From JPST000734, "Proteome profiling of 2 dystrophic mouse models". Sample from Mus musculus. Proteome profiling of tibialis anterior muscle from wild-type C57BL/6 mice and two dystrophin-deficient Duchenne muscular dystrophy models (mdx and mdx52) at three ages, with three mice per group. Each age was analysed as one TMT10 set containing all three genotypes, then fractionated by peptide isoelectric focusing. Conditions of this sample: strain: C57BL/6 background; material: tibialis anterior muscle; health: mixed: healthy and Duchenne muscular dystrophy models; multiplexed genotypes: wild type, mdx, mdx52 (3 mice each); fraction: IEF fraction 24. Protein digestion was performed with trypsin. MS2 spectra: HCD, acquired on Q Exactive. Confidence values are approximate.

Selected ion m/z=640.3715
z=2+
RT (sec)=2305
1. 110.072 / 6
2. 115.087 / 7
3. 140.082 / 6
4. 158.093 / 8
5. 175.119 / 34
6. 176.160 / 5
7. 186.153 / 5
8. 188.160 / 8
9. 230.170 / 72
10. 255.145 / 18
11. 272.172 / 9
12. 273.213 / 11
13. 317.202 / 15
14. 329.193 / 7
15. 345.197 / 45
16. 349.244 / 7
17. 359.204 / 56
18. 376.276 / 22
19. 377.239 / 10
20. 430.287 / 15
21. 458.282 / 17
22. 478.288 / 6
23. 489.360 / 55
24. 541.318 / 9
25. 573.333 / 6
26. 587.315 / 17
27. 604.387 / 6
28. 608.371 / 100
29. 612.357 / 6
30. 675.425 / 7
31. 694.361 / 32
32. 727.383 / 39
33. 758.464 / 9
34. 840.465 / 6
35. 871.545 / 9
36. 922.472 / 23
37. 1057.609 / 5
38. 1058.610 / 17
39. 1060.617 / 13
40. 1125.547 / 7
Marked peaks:
376.276: y1
489.360: y2
604.387: y3
675.425: y4
345.197: b1
458.282: b2
758.464: y5-CH4SO
871.545: y6-CH4SO
541.318: b3-CH4SO
612.357: b4-CH4SO
727.383: b5-CH4SO
840.465: b6-CH4SO
317.202: a1
430.287: a2
608.371: parent-CH4SO²⁺
230.170: whole tag
Possible sequences:
1) [+229.1629]-DLM[+15.9949]ADLK[+229.1629] (99%)
Molecular formula: C50[13C]8H100N10[15N]2O17S; Monoisotopic mass: 1278.7259 Da; Mass error: +2.0 ppm; Matched intensity: 57%; Cleavages seen: 6 of 6; Measured neutral mass: 1278.728 Da; Residues whose order the peaks leave open: none